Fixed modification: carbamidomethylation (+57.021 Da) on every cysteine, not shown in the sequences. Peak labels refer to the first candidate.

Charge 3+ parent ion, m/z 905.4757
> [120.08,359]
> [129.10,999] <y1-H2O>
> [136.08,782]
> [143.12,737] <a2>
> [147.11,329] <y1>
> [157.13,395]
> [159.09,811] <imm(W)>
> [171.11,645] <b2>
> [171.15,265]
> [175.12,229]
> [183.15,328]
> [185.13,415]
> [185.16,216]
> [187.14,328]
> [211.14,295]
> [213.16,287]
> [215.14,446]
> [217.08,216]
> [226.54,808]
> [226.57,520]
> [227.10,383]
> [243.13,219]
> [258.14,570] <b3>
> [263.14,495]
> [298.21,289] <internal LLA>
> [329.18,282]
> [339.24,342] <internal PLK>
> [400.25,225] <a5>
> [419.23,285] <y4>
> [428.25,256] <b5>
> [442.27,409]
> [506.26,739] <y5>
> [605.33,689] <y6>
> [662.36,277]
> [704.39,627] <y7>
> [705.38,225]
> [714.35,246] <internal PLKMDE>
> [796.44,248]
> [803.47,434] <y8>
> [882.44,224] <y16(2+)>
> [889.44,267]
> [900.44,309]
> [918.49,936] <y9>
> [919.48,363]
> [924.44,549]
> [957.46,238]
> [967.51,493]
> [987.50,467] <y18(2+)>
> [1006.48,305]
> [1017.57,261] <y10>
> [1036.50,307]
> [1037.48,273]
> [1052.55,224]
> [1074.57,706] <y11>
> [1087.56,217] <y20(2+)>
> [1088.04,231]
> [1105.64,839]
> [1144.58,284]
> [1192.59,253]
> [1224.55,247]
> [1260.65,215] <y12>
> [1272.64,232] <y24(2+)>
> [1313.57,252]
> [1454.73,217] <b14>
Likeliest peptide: AVSGLLAEPLKMDEWGVDVVVSGSQK, probability 99%
Modifications: none
Chemical formula: C120H196N30O39S
Calculated monoisotopic mass: 2713.3997 Da
Bonds covered: 16 of 25
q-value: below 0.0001
Stretches of unproven order: A1-V2, G4-L5, A7-E8, P9-L10, K11-E14, G23-Q25

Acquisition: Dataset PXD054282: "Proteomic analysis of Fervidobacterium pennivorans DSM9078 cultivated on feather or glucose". Taxon: Fervidobacterium pennivorans DSM 9078. Sample conditions: strain: DSM 9078; genome: CP003260. Digestion protease: trypsin. Acquired on Orbitrap Exploris 480.